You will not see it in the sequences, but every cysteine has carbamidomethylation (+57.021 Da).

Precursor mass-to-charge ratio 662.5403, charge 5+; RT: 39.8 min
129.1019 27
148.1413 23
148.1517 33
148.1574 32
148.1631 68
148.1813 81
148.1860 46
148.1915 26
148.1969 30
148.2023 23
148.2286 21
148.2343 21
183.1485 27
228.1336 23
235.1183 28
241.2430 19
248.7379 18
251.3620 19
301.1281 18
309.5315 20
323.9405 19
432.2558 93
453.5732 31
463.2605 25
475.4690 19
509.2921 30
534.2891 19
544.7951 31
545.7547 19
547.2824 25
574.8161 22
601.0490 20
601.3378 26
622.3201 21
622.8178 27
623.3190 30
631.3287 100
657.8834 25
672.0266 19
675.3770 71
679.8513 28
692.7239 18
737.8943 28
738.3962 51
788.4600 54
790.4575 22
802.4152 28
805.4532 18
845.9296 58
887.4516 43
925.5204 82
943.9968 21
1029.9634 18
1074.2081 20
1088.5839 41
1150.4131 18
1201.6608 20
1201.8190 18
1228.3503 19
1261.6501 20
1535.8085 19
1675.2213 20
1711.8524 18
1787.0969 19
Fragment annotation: 432.26 [y4], 547.28 [y5 +D], 675.38 [y6 +K], 788.46 [y7 +I], 925.52 [y8 +H], 463.26 [y8++], 1088.58 [y9 +Y], 544.80 [y9++], 1201.66 [y10 +L], 601.34 [y10++], 657.88 [y11++ +L], 737.89 [y12++ +C], 802.42 [y13++ +E], 845.93 [y14++ +S], 790.46 [b7], 509.29 [b9++ +LN], 1261.65 [b11 +ED], 631.33 [b11++], 679.85 [b12++ +P], 453.57 [b12+++], 622.32 [b11-H2O++], 622.82 [b11-NH3++], 228.13 [int. NL], 235.12 [int. PH], 301.13 [int. YH], 623.32 [b11-NH3++ isotope]
Rank 1: KTPHLVNLNEDPLM[Oxidation]SECLLYHIKDGVTR
Chance of being right: 0.99
Share of listed intensity explained: 50%
Bonds covered: 15 of 27
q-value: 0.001
Source protein: Kinesin-like protein KIF1C (KIF1C, O43896)
Protein's organism: Homo sapiens
Precursor neutral mass: 3307.665 Da
Residues the ladder does not order: K1-N7, L8-N9, E10-D11, L13-M14, G25-R28

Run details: Species sampled: Homo sapiens. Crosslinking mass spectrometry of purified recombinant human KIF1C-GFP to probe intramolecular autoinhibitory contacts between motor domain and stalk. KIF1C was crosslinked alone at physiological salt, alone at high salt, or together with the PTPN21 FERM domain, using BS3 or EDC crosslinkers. The sample: material: purified recombinant KIF1C-GFP; treatment: none (KIF1C alone); salt: 150 mM NaCl. The protease used was trypsin. Instrument used: Orbitrap Fusion.